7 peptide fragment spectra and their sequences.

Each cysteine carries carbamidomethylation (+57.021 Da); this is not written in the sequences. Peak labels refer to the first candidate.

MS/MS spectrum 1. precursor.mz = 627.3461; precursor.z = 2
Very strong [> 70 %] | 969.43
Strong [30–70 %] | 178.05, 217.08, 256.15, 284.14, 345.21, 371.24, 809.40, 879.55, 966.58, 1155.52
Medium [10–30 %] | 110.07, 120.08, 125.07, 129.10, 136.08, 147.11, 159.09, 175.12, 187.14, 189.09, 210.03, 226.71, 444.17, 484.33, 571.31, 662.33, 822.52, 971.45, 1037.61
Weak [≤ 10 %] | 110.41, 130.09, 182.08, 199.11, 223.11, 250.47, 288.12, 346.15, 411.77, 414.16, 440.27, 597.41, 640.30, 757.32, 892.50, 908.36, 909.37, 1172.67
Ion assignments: {"175.12": "y1", "371.24": "y3", "484.33": "y4", "597.41": "y5", "822.52": "y7", "411.77": "y7^2", "879.55": "y8", "440.27": "y8^2", "966.58": "y9", "1037.61": "y10", "217.08": "b2", "288.12": "b3", "414.16": "b5-18", "189.09": "a2"}
Best candidate: SEASGPQLLPVR, 99%
Mass error: +0.1 ppm
From protein: NAD kinase 2, mitochondrial (NADK2, Q4G0N4)
Residues: 262-273
Order taken from the database: S1-E2, P6-Q7, P10-V11

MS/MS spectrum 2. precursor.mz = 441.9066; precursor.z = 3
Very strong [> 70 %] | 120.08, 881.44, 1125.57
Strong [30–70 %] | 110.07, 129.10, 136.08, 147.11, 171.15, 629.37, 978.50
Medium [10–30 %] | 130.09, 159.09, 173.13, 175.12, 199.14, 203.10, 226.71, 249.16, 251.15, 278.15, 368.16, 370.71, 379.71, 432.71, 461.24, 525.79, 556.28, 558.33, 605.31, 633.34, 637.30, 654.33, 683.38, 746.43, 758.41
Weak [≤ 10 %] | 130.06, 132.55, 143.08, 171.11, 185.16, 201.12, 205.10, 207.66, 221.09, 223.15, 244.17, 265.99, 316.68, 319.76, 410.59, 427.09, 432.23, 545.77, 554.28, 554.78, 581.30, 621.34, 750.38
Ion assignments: {"175.12": "y1", "558.33": "y5", "629.37": "y6", "758.41": "y7", "379.71": "y7^2", "461.24": "y8^2", "978.50": "y9", "1125.57": "y10", "199.14": "b2", "370.71": "y7-18^2", "554.28": "y10-18^2", "554.78": "y10-17^2", "171.15": "a2", "205.10": "int(FG)", "368.16": "int(FGY)", "120.08": "immonium F", "136.08": "immonium Y"}
Best candidate: VVFGYEAGTKPR, 99%
Mass error: -0.2 ppm
From protein: Complex I assembly factor TMEM126B, mitochondrial (TMEM126B, Q8IUX1)
Residues: 2-13
Order taken from the database: G8-P11

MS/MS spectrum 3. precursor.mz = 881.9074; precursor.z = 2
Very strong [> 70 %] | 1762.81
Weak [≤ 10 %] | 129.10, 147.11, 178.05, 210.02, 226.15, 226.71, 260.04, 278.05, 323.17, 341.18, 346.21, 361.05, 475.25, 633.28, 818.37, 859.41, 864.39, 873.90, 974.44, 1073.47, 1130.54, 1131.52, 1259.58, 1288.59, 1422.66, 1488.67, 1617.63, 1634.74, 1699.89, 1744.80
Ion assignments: {"147.11": "y1", "346.21": "y3", "475.25": "y4", "1130.54": "y10", "1259.58": "y11", "1422.66": "y12", "1634.74": "y14", "226.15": "b2", "341.18": "b3", "633.28": "b5", "1288.59": "b11", "1488.67": "b13", "129.10": "y1-18", "323.17": "b3-18", "1762.81": "parent"}
Best candidate: KPDYEPVENTDEAQK, 90%
Mass error: -3.1 ppm
From protein: ADP-ribosylation factor GTPase-activating protein 3 (ARFGAP3, Q9NP61)
Residues: 405-419
Order taken from the database: P6-D11

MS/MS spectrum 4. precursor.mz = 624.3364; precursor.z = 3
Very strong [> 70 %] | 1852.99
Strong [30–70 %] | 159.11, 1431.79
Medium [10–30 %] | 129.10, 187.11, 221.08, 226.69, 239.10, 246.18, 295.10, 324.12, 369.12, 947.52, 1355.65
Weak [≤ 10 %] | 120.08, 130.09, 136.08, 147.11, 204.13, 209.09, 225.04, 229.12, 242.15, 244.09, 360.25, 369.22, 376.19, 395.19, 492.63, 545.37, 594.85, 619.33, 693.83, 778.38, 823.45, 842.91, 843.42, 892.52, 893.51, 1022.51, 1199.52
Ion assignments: {"147.11": "y1", "246.18": "y2", "545.37": "y5", "947.52": "y8", "594.85": "y10^2", "1431.79": "y12", "823.45": "y14^2", "129.10": "y1-18", "130.09": "y1-17", "209.09": "b2-17", "324.12": "b3-17", "778.38": "b7-18"}
Best candidate: QPDVNELKECLSVLVK, 90%
Mass error: +0.2 ppm
From protein: E3 ubiquitin-protein ligase HERC2 (HERC2, O95714)
Residues: 106-121
Order taken from the database: Q1-P2, D3-V4, N5-E6, L7-K8, E9-L11, S12-L14

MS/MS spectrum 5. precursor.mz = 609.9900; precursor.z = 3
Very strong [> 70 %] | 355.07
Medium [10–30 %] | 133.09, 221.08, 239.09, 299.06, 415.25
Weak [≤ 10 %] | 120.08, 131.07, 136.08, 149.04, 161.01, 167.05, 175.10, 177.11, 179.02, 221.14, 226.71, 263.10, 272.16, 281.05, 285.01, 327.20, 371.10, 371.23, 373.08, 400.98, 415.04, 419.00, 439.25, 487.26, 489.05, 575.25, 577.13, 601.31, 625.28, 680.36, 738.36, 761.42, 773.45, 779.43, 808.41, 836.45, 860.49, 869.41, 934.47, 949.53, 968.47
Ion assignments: {"625.28": "y5", "738.36": "y6", "869.41": "y7", "968.47": "y8", "761.42": "b7", "860.49": "b8", "120.08": "immonium F", "136.08": "immonium Y"}
Best candidate: KFGVVTEVVMIYDAEK, 90%
Mass error: -0.4 ppm
From protein: DAZ-associated protein 1 (DAZAP1, Q96EP5)
Residues: 135-150
Order taken from the database: K1-E7, Y12-K16

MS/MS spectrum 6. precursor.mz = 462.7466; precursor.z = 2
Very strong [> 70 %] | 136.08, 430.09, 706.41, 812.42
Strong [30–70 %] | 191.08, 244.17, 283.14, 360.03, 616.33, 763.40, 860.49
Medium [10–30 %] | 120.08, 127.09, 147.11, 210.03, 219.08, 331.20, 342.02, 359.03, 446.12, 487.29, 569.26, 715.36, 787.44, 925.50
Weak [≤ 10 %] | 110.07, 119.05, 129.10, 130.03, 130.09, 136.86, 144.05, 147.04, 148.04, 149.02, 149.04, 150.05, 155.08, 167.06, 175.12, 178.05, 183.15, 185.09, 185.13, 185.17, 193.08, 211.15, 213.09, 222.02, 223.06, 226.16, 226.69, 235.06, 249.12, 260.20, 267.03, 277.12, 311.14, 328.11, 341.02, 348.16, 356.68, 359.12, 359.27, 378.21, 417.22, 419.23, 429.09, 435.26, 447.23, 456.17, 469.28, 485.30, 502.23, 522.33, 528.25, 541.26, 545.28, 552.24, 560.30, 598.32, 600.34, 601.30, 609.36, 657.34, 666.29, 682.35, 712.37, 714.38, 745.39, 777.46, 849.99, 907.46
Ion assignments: {"147.11": "y1", "260.20": "y2", "359.27": "y3", "522.33": "y4", "609.36": "y5", "706.41": "y6", "777.46": "y7", "219.08": "b2", "129.10": "y1-18", "130.09": "y1-17", "155.08": "b2-64", "191.08": "a2", "348.16": "int(PSY)", "447.23": "int(PSYV)", "136.08": "immonium Y"}
Best candidate: M[Oxidation]APSYVLK, 99%
Mass error: +0.0 ppm
From protein: Ubiquitin carboxyl-terminal hydrolase 20 (USP20, Q9Y2K6)
Residues: 417-424
Order taken from the database: none

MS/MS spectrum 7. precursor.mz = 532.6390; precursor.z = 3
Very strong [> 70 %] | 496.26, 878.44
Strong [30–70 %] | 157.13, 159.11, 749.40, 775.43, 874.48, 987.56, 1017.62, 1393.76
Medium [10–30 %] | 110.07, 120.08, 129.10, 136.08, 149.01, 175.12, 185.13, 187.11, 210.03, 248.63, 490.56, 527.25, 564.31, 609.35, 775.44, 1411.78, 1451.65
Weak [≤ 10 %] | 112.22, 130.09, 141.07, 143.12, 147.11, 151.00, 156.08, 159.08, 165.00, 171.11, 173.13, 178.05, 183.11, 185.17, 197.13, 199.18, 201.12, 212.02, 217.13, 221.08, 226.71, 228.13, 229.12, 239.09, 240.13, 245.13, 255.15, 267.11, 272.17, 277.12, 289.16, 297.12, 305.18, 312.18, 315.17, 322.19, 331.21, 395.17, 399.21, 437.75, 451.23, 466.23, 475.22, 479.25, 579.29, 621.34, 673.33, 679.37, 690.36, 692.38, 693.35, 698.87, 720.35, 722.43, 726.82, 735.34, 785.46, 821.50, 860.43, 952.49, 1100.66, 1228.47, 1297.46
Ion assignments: {"175.12": "y1", "312.18": "y2", "399.21": "y3", "496.26": "y4", "248.63": "y4^2", "609.35": "y5", "305.18": "y5^2", "722.43": "y6", "821.50": "y7", "1017.62": "y9", "1411.78": "y12", "185.13": "b2", "579.29": "b5", "874.48": "b8", "437.75": "b8^2", "987.56": "b9", "1393.76": "y12-18", "157.13": "a2", "197.13": "int(PV)", "267.11": "int(EH)", "395.17": "int(QEH)", "110.07": "immonium H"}
Best candidate: AIQEHPVVLLPSHR, 99%
Mass error: +0.5 ppm
From protein: Dihydroxyacetone phosphate acyltransferase (GNPAT, O15228)
Residues: 150-163
Order taken from the database: A1-I2, Q3-H5, P6-V7

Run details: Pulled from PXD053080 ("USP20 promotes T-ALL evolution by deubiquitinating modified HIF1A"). Material from Homo sapiens was analysed. Cleavage enzyme: trypsin. Instrument for these spectra: Orbitrap Exploris 480. Note that fragments of known charge are reported as if singly charged.